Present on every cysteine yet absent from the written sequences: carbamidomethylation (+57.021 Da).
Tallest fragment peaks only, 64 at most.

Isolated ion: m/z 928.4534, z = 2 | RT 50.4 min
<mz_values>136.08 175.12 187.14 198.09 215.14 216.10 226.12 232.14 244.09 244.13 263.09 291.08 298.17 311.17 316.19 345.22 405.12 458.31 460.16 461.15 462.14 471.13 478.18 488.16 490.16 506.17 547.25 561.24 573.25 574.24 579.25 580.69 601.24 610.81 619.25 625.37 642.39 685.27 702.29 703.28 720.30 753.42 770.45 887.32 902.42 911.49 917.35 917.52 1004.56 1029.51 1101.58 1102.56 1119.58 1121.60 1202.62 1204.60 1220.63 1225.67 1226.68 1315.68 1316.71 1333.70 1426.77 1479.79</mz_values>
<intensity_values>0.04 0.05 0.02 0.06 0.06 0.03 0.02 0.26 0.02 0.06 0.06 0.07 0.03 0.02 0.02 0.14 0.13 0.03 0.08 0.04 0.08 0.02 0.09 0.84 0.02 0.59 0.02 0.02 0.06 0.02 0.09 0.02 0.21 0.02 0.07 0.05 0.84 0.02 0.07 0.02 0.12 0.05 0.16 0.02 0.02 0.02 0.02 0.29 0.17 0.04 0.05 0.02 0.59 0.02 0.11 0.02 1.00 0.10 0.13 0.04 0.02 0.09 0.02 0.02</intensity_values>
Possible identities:
- CFNTLTN[Deamidated]SFQPSLLGR [0.99]
Modifications: deamidation on N7 | Calculated mass: 1854.8934 Da | Precursor error: -0.6 ppm | Source protein: Double-stranded RNA-specific adenosine deaminase (ADAR, P55265) | Location: 851-866 | Observed mass: 1854.892 Da
Ion assignments: y1 175.12, int TL-CO 187.14, int NT-H2O 198.09, int TL 215.14, int NT 216.10, int QP 226.12, y2 232.14, int PSL 298.17, int TLT 316.19, y3 345.22, b3-NH3 405.12, y4 458.31, b4-NH3 506.17, y11²⁺ 610.81, b5-NH3 619.25, y6-NH3 625.37, y6 642.39, b6-NH3 720.30, y7-NH3 753.42, y7 770.45, y8 917.52, y9 1004.56, y10-H2O 1101.58, y10 1119.58, y11-H2O 1202.62, y11 1220.63, y12 1333.70

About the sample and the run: The sample analysed here came from Homo sapiens. Experimental condition: run type: fraction series; strain: Hep3B; material: cells; health: hepatocellular carcinoma; method: Q Exactive, data-dependent LC-MS/MS; fraction: fraction 15. Fragmented by HCD.